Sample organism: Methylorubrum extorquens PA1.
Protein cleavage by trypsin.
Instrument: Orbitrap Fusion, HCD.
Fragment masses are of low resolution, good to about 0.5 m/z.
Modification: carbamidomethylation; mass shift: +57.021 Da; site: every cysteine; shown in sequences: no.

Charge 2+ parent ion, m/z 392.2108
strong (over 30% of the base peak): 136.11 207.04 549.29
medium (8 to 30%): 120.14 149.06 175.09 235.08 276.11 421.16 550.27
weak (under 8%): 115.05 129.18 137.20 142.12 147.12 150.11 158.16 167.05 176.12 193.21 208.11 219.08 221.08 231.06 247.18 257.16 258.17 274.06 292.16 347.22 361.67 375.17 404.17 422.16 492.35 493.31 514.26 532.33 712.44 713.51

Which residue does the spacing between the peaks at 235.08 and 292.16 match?
The spacing of 57.08 matches glycine (G), whose residue mass is 57.02.

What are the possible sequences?
AYGAFVR 99%

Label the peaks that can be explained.
120.14 (imm. F), 136.11 (imm. Y), 158.16 (y1-NH3), 175.09 (y1), 207.04 (a2), 235.08 (b2), 257.16 (y2-NH3), 292.16 (b3), 404.17 (y3-NH3), 421.16 (y3), 422.16 (y3 M+1), 532.33 (y5-NH3), 549.29 (y5), 550.27 (y5 M+1), 712.44 (y6), 713.51 (y6 M+1)

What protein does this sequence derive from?
Hsp20/alpha crystallin family protein (KEC54_19230, A0A1P8QR97), residues 108 to 114; it is shared, with other genes numbering 1.

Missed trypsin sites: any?
None present.

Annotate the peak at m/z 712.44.
The signal at m/z 712.44 corresponds to y6, namely the last 6 residues (YGAFVR), charge 1+.